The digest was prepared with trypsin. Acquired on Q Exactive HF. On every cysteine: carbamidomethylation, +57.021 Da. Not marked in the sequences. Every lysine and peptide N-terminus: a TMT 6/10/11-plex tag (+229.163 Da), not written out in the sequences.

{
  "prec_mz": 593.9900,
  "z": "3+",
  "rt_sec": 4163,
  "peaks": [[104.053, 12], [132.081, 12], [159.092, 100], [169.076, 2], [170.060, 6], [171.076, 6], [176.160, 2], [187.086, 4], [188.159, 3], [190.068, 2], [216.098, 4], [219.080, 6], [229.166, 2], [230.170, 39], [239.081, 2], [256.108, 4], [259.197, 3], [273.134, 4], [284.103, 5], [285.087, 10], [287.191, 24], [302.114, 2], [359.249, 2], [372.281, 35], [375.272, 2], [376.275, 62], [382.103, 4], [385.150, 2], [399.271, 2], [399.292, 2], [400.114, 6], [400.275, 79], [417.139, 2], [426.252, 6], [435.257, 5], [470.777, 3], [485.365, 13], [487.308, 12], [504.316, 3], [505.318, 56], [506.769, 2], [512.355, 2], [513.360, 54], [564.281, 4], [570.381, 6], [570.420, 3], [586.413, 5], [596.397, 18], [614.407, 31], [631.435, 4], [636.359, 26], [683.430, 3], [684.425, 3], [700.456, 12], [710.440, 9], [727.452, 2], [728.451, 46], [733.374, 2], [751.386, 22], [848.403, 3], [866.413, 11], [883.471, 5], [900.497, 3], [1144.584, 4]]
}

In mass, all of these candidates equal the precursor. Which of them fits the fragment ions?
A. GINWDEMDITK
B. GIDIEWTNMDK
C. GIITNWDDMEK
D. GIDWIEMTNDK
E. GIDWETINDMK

C, sequence GIITNWDDMEK. In terms of matched b and y ions, the counts are 3 for A, 3 for B, 11 for C, 3 for D and 3 for E.

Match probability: 90%
Peak identities:
| m/z | ion |
|---|---|
| 159.092 | immonium W |
| 400.275 | b2 |
| 376.275 | y1 |
| 505.318 | y2 |
| 513.360 | b3 |
| 728.451 | b5 |
| 230.170 | cleaved tag |
| 372.281 | a2 |
| 614.407 | b4 |
| 636.359 | y3 |
| 287.191 | b1 |
| 751.386 | y4 |
| 596.397 | b4-H2O |
| 485.365 | a3 |
| 104.053 | immonium M |
| 487.308 | y2-H2O |
| 700.456 | a5 |
| 866.413 | y5 |
| 710.440 | b5-H2O |
| 586.413 | a4 |
| 1144.584 | b8 |
| 216.098 | int. TN |
| 259.197 | a1 |
| 848.403 | y5-H2O |
| 302.114 | int. WD |
| 733.374 | y4-H2O |
| 359.249 | y1-NH3 |
| 417.139 | int. WDD |